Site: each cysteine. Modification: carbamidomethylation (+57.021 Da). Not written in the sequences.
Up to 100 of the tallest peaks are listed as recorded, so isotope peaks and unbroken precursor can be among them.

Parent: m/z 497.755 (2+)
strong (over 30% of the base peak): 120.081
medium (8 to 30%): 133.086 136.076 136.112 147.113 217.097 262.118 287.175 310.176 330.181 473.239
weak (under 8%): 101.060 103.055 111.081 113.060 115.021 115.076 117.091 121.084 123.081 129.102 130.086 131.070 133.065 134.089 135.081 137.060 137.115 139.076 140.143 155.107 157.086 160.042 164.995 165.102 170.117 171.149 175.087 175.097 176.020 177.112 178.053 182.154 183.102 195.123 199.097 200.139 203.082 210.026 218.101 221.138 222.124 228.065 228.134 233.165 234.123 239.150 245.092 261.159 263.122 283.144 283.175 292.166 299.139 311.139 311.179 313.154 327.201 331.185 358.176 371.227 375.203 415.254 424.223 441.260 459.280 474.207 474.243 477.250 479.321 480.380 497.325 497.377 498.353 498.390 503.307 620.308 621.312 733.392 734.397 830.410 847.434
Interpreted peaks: 147.113 y_1 +K | 310.176 y_2 +Y | 473.239 y_3 +Y | 620.308 y_4 +F | 733.392 y_5 +I | 847.434 y_6 +N | 424.223 y_6++ | 262.118 b_2 +FN | 375.203 b_3 +I | 129.102 y_1-H2O | 130.086 y_1-NH3 | 292.166 y_2-H2O | 830.410 y_6-NH3 | 245.092 b_2-NH3 | 358.176 b_3-NH3 | 234.123 a_2 | 200.139 internal-NI-CO | 228.134 internal-NI | 233.165 internal-IF-CO | 261.159 internal-IF | 283.144 internal-FY-CO | 311.139 internal-FY | 120.081 imm. F | 136.076 imm. Y | 121.084 imm. F isotope | 263.122 b_2 isotope | 311.179 y_2 isotope | 474.243 y_3 isotope | 621.312 y_4 isotope | 734.397 y_5 isotope
Leading candidate: FNIFYYK 99%
Modified residues: none; Elemental formula: C52H67N9O11; Share of listed intensity explained: 62%; Backbone bonds with an ion: 6 of 6; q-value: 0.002; Precursor neutral mass: 993.495 Da; Residues whose order the peaks leave open: none

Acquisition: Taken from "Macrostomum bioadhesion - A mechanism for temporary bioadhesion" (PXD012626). Organism: Macrostomum lignano. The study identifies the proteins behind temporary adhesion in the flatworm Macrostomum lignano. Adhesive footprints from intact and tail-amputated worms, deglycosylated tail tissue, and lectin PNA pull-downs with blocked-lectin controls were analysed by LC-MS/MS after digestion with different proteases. The sample: strain: DV1; material: adhesive footprints. Peptides were generated by digestion with trypsin. Spectra were recorded on Q Exactive using HCD fragmentation.